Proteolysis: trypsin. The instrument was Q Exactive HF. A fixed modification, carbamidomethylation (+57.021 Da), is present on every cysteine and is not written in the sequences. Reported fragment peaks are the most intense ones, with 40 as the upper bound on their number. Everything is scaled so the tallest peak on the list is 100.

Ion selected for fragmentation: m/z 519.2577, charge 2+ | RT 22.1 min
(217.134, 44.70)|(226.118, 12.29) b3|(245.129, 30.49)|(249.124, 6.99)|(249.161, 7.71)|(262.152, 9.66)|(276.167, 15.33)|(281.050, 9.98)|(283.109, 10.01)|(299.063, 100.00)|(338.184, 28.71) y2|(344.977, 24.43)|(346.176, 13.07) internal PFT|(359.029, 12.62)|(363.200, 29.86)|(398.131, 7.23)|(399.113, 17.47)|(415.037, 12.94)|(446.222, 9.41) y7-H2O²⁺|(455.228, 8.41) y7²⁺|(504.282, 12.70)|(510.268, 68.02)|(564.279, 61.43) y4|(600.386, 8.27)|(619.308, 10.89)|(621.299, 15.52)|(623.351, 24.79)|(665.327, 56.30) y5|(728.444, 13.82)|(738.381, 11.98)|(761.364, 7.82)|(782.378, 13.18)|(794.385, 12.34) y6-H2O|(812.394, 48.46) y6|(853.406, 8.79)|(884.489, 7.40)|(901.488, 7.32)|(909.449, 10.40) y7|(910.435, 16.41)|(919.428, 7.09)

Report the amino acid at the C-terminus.
R, arginine.

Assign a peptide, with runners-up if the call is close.
GAPFTPEYR 0.99

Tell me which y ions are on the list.
y2, y4, y5, y6 and y7.

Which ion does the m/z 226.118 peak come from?
The ion observed at m/z 226.118 is b3. It represents the first 3 residues (GAP), charge 1+.

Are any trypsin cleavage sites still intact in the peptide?
None were missed.